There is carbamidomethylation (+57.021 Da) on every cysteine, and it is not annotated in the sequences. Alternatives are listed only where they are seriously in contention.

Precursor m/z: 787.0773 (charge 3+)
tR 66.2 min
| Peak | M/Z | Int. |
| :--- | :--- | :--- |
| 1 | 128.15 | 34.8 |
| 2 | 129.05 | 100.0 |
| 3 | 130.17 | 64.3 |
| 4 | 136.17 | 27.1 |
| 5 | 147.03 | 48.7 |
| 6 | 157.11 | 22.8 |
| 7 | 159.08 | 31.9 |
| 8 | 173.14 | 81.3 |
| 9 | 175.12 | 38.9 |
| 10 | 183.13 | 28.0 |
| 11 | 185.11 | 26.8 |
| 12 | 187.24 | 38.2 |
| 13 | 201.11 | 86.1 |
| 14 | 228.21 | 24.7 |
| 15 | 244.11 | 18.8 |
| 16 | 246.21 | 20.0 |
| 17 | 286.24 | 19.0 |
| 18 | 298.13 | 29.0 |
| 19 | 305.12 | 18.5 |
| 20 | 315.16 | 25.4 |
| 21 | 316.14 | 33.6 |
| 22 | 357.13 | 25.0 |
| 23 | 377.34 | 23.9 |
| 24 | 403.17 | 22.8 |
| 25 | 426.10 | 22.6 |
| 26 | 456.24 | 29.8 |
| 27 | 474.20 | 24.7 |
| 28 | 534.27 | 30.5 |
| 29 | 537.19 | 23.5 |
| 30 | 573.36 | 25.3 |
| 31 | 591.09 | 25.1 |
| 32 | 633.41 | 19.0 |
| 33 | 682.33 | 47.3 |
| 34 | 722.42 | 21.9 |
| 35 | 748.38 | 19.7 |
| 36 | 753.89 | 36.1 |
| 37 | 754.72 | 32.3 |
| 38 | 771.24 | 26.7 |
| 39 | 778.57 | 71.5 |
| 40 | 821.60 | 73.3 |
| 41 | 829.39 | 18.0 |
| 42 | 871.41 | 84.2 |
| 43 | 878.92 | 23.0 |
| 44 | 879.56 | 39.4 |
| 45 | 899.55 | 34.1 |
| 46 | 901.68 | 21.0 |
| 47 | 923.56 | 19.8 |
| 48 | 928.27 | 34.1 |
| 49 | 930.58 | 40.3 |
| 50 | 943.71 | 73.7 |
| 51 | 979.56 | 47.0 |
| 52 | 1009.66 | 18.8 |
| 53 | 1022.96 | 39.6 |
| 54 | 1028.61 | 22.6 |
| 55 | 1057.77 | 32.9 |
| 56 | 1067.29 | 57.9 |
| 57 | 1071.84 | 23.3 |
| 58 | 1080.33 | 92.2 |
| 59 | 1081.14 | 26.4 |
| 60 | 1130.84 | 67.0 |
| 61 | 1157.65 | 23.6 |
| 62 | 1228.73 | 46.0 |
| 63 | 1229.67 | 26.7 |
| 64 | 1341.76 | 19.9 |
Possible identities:
- VTDSAEDAKTIAEEIGRPVMVK 99%
Molecular formula: C100H171N27O36S; Calculated mass: 2358.2101 Da; Bonds covered: 16 of 21; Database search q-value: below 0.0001; From protein: Succinate--CoA ligase [ADP-forming] subunit beta (sucC, A0R3M4); Protein's organism: Mycolicibacterium smegmatis; Residues the ladder does not order: A8-T10, I15-R17, P18-V19
Assignments: y1-H2O at 129.05, y1 at 147.03, a2 at 173.14, b2-H2O at 183.13, b2 at 201.11, y2-H2O at 228.21, y2 at 246.21, b3-H2O at 298.13, b3 at 316.14, y3 at 377.34, b4 at 403.17, b5-H2O at 456.24, b5 at 474.20, y5 at 573.36, y19³⁺ at 682.33, b8-H2O at 771.24, b15-H2O²⁺ at 778.57, y15²⁺ at 821.60, y16²⁺ at 878.92, y8 at 899.55, y17²⁺ at 943.71, y19²⁺ at 1022.96, y9 at 1028.61, b20²⁺ at 1057.77, y20²⁺ at 1080.33, y21²⁺ at 1130.84, y10 at 1157.65, y11 at 1228.73, y11 M+1 at 1229.67, y12 at 1341.76

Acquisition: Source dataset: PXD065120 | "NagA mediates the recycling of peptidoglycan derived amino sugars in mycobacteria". The biological source of the sample is Mycolicibacterium smegmatis. The sample: material: whole cells; medium: Middlebrook 7H9; time: mid-exponential phase (OD600 0.8); genotype: wild type. Enzyme: trypsin. The mass spectrometer used for acquisition was Orbitrap Fusion. Fragments were measured at unit resolution, so match them within 0.5 m/z.